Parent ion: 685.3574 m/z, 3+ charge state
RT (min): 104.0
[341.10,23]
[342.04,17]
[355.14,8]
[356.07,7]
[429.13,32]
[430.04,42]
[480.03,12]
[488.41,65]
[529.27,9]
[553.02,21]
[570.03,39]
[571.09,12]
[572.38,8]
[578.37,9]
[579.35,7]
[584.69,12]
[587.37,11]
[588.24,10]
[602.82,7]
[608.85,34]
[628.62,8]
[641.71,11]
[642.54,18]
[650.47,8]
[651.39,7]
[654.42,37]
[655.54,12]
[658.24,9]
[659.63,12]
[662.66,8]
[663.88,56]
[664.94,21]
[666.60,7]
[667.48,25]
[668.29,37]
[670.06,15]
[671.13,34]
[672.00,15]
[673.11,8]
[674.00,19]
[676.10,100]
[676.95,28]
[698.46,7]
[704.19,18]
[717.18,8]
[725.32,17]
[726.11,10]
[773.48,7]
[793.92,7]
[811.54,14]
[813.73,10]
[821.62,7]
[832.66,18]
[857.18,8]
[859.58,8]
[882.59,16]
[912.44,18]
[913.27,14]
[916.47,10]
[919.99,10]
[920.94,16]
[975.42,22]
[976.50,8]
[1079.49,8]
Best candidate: QYVTIVPDYPK(+43.01)EGVQFK
Match confidence: 20%
Not ruled out: QYVTIVPDYPKEGVQFK(+43.01) 15%; anything else 65%
Too few site-determining ions to place the modification firmly.
Labelled peaks for the first candidate:
- y11++, 676.10
- y8++, 488.41
- y9++, 570.03
- y8+, 975.42
- y14++, 832.66
- y12++, 725.32
- b5-H2O+, 587.37
- b8+, 916.47
- y5+, 578.37
- b9+, 1079.49
- y8+ 13C, 976.50

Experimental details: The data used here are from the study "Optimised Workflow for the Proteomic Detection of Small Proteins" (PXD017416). The sample is from Bacillus subtilis subsp. subtilis str. 168. The sample: strain: 168 trp+; material: cells; extract: Lys-C digest; method: LTQ Orbitrap Elite, CID. Fragmentation technique: CID. MS2 resolution: low (0.5 m/z tolerance).